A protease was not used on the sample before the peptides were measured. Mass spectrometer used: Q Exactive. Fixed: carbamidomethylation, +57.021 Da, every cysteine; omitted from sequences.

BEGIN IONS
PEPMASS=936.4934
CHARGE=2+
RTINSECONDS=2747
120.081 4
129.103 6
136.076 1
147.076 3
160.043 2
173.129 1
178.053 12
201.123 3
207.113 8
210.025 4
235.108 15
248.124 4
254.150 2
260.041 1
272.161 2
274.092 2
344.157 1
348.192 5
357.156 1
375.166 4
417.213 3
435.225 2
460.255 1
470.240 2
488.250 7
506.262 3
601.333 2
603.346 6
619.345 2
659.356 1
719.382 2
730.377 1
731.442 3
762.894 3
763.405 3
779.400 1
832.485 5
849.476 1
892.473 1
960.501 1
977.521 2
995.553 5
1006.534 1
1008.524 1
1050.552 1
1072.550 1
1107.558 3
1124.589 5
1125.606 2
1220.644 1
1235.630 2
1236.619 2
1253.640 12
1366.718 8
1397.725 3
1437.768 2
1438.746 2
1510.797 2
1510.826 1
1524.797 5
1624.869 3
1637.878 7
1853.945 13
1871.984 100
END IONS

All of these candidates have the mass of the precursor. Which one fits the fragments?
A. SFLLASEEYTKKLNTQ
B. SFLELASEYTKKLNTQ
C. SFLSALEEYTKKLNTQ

C
Match counts for b and y ions: 17 for A, 15 for B and 22 for C.

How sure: high
Fragment ions:
imm(F): 120.081
imm(Y): 136.076
y1: 147.076
int(LS-CO): 173.129
int(LS): 201.123
a2: 207.113
b2: 235.108
y2: 248.124
int(LSA-H2O): 254.150
int(LSA): 272.161
y3-H2O: 344.157
b3: 348.192
b4-H2O: 417.213
b4: 435.225
b5-H2O: 488.250
b5: 506.262
b6-H2O: 601.333
y5: 603.346
b6: 619.345
y12^2: 719.382
b7-H2O: 730.377
y6: 731.442
y13^2: 762.894
y7: 832.485
y8: 995.553
y9-NH3: 1107.558
y9: 1124.589
y10-H2O: 1235.630
y10-NH3: 1236.619
y10: 1253.640
y11: 1366.718
b12: 1397.725
y12: 1437.768
b13: 1510.826
y13: 1524.797
b14: 1624.869
y14: 1637.878
parent: 1871.984